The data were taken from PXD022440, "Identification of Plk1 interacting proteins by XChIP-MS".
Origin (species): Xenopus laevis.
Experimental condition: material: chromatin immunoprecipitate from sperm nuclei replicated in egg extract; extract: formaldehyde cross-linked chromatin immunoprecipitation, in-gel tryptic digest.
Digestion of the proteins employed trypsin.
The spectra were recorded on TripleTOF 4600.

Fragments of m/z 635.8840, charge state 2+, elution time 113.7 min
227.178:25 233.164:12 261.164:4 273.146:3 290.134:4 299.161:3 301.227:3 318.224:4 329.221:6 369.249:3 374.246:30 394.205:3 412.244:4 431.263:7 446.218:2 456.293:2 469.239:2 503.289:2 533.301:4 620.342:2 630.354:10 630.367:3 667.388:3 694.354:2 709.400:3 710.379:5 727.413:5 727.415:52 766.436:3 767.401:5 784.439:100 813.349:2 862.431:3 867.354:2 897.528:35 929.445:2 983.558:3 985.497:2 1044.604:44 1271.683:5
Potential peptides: {"IIFIGPPSSAIR": "firm"}
PTMs: none | Elemental formula: C60H99N15O15 | Precursor error: +7.0 ppm | Bond coverage: 7 of 11 | Measured neutral mass: 1269.753 Da
Fragment annotation: 227.178 = b2; 374.246 = b3; 533.301 = y5; 630.354 = y6; 709.400 = y7-H2O; 710.379 = y7-NH3; 727.413 = y7; 766.436 = y8-H2O; 767.401 = y8-NH3; 784.439 = y8; 897.528 = y9; 983.558 = b10; 1044.604 = y10